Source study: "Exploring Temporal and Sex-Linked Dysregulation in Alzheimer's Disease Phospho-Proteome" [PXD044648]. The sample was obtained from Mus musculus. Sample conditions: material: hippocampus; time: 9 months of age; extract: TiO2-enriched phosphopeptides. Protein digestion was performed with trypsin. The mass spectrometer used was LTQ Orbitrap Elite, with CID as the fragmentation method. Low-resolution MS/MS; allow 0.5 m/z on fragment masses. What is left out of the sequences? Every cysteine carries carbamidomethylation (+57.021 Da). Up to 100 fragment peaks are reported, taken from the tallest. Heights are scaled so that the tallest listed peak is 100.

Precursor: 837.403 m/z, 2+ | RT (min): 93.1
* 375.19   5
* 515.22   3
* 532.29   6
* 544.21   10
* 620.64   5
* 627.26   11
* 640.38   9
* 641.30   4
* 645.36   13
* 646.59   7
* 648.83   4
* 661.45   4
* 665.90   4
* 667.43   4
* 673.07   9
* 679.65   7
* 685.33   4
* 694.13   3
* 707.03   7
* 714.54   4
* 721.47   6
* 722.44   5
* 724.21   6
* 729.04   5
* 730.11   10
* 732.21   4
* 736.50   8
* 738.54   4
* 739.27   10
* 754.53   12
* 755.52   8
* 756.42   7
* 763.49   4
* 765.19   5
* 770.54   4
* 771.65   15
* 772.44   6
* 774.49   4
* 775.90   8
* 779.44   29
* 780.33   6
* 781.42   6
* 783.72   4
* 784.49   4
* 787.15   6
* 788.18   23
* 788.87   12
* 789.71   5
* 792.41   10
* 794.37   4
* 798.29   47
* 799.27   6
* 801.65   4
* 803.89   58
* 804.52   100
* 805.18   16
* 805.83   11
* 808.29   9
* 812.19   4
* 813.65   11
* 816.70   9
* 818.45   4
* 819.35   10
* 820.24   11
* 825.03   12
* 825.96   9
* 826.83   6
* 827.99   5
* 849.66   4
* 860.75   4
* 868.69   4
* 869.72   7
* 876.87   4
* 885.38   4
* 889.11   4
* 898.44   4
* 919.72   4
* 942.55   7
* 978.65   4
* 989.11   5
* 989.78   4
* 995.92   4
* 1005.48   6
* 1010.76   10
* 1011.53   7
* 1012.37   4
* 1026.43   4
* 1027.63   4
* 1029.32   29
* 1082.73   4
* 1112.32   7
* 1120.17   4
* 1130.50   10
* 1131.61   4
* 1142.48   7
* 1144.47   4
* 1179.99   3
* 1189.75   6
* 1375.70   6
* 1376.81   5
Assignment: VLTAFLPDSSVS[Phospho]GTSL
Reliability: weak
Runners-up: VLTAFLPDSSVSGTS[Phospho]L - very weak; VLTAFLPDSSVSGT[Phospho]SL - very weak
Same sequence; the site is what is uncertain.
Protein match: Protein furry homolog (Fry, E9Q8I9)
Measured neutral mass: 1672.791 Da
Annotation (first sequence):
  1029.32 y10
  645.36 b6
  788.87 precursor-98^2+
  627.26 b6-18
  544.21 y5
  1130.50 b11
  730.11 y7
  1142.48 y11
  532.29 b5
  1131.61 b11 13C